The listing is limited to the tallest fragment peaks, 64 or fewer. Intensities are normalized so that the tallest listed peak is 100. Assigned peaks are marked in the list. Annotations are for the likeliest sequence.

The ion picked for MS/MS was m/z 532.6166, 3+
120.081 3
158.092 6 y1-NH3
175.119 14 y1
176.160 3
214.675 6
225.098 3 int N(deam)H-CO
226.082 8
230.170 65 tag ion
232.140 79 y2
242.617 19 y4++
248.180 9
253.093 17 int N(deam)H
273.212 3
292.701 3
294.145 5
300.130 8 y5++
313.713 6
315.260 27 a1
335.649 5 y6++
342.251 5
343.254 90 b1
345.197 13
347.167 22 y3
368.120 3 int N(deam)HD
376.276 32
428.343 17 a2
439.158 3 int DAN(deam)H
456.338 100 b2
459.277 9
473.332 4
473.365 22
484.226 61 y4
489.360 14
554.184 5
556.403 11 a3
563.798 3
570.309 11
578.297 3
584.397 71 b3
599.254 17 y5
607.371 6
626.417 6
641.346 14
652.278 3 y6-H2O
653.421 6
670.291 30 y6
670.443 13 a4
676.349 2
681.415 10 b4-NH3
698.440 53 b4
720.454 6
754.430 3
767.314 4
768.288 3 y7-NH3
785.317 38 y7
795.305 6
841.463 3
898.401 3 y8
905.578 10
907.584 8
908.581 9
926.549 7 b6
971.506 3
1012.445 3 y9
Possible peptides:
- (tmt)-LIQNLDAN(deam)HDGR | 0.99
Chemical formula: C64[13C]4H111N20[15N]O23 | Monoisotopic mass: 1594.8266 Da | Explained intensity: 76% | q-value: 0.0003 | From protein: Protein S100-A16 (S100A16, Q96FQ6) | Position in protein: 62-73 | Organism: Homo sapiens | Stretches of unproven order: none

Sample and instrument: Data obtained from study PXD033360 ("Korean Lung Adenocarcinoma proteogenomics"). Source species: Homo sapiens. Recorded for this sample: material: lung tissue; clinical group: never-smoker lung adenocarcinoma without EGFR or ALK alteration; extract: tryptic peptides, high-pH reversed-phase fraction, global proteome; fraction: 12. Digestion enzyme: trypsin. The spectra come from Q Exactive, and fragmentation was by HCD.